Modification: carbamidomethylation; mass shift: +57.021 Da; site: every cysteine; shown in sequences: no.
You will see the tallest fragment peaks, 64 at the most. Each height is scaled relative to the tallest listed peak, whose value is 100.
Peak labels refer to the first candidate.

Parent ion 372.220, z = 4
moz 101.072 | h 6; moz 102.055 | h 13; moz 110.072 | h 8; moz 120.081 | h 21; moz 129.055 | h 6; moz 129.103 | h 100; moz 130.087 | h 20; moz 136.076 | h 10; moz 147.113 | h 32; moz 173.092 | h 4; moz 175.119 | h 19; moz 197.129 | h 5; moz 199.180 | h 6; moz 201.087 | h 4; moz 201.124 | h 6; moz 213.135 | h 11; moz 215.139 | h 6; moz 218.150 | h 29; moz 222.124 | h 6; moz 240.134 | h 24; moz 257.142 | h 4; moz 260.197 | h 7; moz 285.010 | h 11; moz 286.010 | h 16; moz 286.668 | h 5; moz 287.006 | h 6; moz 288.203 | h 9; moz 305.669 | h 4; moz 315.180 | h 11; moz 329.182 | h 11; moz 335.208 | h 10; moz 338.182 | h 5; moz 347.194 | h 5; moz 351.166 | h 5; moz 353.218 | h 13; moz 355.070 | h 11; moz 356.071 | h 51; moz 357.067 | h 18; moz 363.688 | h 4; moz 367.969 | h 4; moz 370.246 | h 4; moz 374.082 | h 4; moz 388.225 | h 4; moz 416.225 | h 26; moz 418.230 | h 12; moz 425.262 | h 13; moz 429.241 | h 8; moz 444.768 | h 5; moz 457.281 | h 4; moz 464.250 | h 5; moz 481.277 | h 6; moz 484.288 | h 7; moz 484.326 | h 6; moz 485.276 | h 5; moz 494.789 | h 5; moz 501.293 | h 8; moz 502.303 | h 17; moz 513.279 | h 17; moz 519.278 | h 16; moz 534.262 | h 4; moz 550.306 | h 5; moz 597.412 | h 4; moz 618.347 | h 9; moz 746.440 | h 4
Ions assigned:
147.113,y1 +K
218.150,y2 +A
347.194,y3 +E
418.230,y4 +A
519.278,y5 +T
618.347,y6 +V
746.440,y7 +K
494.789,y9²⁺ +LE
370.246,b3 +QKL
129.103,y1-H2O
130.087,y1-NH3
201.124,y2-NH3
329.182,y3-H2O
429.241,y8-H2O²⁺
550.306,y10-NH3²⁺
240.134,b2-NH3
120.081,b2-H2O²⁺
353.218,b3-NH3
481.277,b4-NH3
101.072,a1
367.969,parent-NH3⁴⁺
102.055,Imm-E
Candidate sequences:
- QKLQLEKVTAEAK 0.99
Chemical formula: C65H116N18O21; Monoisotopic mass: 1484.8562 Da; Cleavages seen: 9 of 12; Neutral mass: 1484.851 Da; Order not fixed by the main ion series: Q1-L3, L5-E6

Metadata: organism=Homo sapiens. Conditions of this sample: strain: K562; material: nuclear fraction; extract: total protein; method: nanoLC-MS/MS Q Exactive Plus, data-dependent. The peptides come from proteins digested with trypsin. Method used for fragmentation: HCD.